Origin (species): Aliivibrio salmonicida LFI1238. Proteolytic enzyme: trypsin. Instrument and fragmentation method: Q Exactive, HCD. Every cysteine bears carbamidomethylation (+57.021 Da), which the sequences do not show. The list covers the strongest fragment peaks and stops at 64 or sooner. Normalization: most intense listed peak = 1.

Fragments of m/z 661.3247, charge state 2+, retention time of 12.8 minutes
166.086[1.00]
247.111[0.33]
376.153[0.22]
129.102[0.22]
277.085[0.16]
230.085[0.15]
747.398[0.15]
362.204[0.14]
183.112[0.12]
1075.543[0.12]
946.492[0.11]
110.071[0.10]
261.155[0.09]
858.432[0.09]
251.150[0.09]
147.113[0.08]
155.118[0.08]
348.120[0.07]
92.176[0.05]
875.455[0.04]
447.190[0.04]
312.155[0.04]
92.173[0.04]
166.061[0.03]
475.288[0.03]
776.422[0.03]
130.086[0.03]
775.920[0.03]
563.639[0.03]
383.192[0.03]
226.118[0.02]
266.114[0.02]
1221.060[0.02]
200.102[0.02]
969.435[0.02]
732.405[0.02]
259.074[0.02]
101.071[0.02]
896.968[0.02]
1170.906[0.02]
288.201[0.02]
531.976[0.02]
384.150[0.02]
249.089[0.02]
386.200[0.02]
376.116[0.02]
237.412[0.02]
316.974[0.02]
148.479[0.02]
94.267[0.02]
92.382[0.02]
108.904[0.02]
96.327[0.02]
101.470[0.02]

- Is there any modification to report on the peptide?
  Yes. To report: oxidation on M2.

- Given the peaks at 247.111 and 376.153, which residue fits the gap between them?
  gap=129.042; residue=glutamate (E); residue mass=129.043

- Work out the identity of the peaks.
  - y1 +K, 147.113
- y2 +N, 261.155
- y3 +T, 362.204
- y4 +L, 475.288
- y7 +GSQ, 747.398
- y8 +Q, 875.455
- y9 +A, 946.492
- y10 +E, 1075.543
- b2 +VM(ox), 247.111
- b3 +E, 376.153
- b4 +A, 447.190
- y1-H2O, 129.102
- y1-NH3, 130.086
- y8-NH3, 858.432
- b2-CH4SO, 183.112
- b3-CH4SO, 312.155
- b4-CH4SO, 383.192
- internal M(ox)EA, 348.120
- internal GSQL, 386.200
- immonium Q, 101.071

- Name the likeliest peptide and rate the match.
  VM(ox)EAQGSQLTNK, probability 0.99

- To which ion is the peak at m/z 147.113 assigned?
  The ion at m/z 147.113 is y1, corresponding to the last residue (K), charge 1+.